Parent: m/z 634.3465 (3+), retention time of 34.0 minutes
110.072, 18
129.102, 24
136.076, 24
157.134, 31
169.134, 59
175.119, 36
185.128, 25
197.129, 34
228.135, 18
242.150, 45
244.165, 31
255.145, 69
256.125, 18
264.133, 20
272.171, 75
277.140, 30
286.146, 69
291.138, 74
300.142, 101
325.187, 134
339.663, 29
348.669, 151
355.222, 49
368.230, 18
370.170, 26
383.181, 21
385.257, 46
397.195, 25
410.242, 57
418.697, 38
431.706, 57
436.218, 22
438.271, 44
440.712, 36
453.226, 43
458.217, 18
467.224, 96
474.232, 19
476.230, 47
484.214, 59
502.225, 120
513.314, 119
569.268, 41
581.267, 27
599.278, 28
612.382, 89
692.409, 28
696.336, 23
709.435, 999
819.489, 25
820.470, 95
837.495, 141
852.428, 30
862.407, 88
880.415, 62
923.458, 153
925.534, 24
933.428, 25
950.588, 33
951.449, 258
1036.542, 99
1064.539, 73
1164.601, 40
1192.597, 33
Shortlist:
1) ERESPPPSALQPVQLPR - very high, 99%
Mods: none
Formula: C83H137N25O26
Theoretical neutral mass: 1900.0167 Da
Bond coverage: 13 of 16
Precursor neutral mass: 1900.018 Da
Order not shown by the fragments: E1-S4
Marked peaks: 709.44 y6, 951.45 b9, 923.46 a9, 348.67 b6²⁺, 837.50 y7, 325.19 QPV internal, 502.23 b4, 513.31 y4, 300.14 b5²⁺, 1036.54 a10, 467.22 b9-H2O²⁺, 820.47 y7-NH3, 612.38 y5, 862.41 b8-H2O, 272.17 y2, 291.14 b5-H2O²⁺, 1064.54 b10, 255.15 y2-NH3, 880.42 b8, 169.13 PV-CO internal, 484.21 b4-H2O, 431.71 b8-H2O²⁺, 410.24 ALQP internal, 355.22 y6²⁺, 476.23 b9²⁺, 385.26 y3, 242.15 LQ internal, 438.27 LQPV internal, 1164.60 a11, 175.12 y1, 440.71 b8²⁺, 197.13 PV internal, 1192.60 b11, 157.13 AL-CO internal, 339.66 b6-H2O²⁺, 692.41 y6-NH3, 599.28 b5, 581.27 b5-H2O, 397.20 b7²⁺, 185.13 AL internal, 696.34 b6, 474.23 a4, 228.14 VQ internal, 368.23 y3-NH3

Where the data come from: Sample conditions: run type: standard. The spectra were recorded with HCD fragmentation. The peptides are synthetic standards.